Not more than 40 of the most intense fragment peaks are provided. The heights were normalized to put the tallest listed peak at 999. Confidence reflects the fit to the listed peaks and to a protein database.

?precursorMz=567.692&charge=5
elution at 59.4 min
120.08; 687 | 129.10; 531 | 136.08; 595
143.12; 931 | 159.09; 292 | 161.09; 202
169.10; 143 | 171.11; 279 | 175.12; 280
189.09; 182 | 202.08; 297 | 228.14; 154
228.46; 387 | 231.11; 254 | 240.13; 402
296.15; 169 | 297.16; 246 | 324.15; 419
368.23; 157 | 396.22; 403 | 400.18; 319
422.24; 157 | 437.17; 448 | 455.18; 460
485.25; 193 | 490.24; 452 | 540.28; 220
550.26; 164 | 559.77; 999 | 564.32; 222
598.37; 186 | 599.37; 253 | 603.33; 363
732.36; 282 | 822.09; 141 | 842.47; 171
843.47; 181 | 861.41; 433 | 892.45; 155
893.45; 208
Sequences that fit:
1. GLSNFTSTHLLLKEDEGVDDVNFRK | 60%
Neutral mass: 2833.424 Da
Annotation: 120.08 (Imm-F), 129.10 (y1-H2O+), 143.12 (a2+), 171.11 (b2+), 240.13 (b3-H2O+), 564.32 (y4+), 893.45 (y7+)

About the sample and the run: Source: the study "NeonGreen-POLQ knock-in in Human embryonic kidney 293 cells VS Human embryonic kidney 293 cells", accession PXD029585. Material from Homo sapiens was analysed. The sample: strain: HEK-293T; material: nuclear extract; extract: mNeonGreen-Trap immunoprecipitation. Proteins were cut into peptides with trypsin. For these measurements the instrument was Orbitrap Exploris 480 and fragmentation was done by HCD.